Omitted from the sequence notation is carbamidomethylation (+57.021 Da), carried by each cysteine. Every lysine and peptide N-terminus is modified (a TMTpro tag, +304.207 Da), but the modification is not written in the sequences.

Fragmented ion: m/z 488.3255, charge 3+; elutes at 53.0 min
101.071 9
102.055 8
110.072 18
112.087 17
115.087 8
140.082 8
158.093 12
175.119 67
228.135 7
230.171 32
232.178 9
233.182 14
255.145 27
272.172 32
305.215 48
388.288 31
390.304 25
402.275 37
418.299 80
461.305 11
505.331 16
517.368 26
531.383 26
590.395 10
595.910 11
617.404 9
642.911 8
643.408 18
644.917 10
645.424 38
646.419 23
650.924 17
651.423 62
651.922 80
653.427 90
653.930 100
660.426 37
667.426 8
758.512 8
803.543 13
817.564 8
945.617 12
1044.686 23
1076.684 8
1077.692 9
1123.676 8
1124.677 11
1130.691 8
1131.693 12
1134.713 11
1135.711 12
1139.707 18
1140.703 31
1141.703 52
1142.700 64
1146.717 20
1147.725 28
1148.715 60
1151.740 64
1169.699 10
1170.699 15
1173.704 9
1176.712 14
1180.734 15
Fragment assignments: y(1) 175.119, y(4) 803.543, y(4)++ 402.275, b(1) 418.299, b(2) 531.383, b(3) 660.426, y(1)-NH3 158.093, y(2)-NH3 590.395, a(1) 390.304, Imm-E 102.055, Imm-R-NH3 112.087, cleaved tag 305.215
Best candidate: LLEPVKR - likely, 65%; else ILEPVKR - long shot, 15%
Mass alone cannot separate the I and L versions.
Observed mass: 1461.955 Da

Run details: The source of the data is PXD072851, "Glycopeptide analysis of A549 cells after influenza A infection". Conditions of this sample: organism: Homo sapiens; influenza A virus; strain: A549; material: cells; fraction: F13. Digestion was done with trypsin. Precursor fragmentation: HCD.